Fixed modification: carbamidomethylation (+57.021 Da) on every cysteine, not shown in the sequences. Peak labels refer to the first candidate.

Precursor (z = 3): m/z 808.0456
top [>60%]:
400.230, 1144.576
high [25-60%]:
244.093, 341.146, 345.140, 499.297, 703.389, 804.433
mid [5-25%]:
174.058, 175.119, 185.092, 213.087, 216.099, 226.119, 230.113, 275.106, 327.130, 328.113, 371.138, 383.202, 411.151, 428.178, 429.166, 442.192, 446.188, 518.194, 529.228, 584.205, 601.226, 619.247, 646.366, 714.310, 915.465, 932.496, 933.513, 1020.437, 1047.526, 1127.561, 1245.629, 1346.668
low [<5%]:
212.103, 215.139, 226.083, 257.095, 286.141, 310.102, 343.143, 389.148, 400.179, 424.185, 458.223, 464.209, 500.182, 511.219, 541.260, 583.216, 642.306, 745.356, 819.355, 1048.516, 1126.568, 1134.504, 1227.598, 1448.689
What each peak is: y1 +R 175.119, y3 +PQ 400.230, y4 +V 499.297, y5 +F 646.366, y6 +G 703.389, y7 +T 804.433, y8 +Q 932.496, y9 +D 1047.526, y10 +P 1144.576, y11 +T 1245.629, y12 +T 1346.668, b1 +[+42.0106]-M 174.058, b2 +T 275.106, b3 +N 389.148, b4 +E 518.194, y3-17 383.202, y8-17 915.465, y10-18 1126.568, b2-18 257.095, b3-18 371.138, b4-18 500.182, b5-18 601.226, b6-18 714.310, int. PD-28 185.092, int. QT-18 212.103, int. PD 213.087, int. TI 215.139, int. TN 216.099, int. NE-18 226.083, int. PQ 226.119, int. QT 230.113, int. NE 244.093, int. TNE-18 327.130, int. PDQ 341.146, int. TNE 345.140, int. TPDQ 442.192, int. TNET 446.188, int. NETI 458.223
Hits:
1) [+42.0106]-MTNETIDQTTTPDQTGFVPQR - very high, 99%
Modified residues: acetylation on the N-terminus
Formula: C101H160N28O39S
Theoretical neutral mass: 2421.1118 Da
Precursor error: +1.3 ppm
Backbone bonds with an ion: 15 of 20
Organism: Helicobacter pylori
Observed mass: 2421.115 Da
Order not fixed by the main ion series: T5-T9, P19-Q20

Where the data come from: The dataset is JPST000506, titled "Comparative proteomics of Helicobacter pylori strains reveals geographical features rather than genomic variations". Sample details: organism: Helicobacter pylori. For digestion, trypsin was used.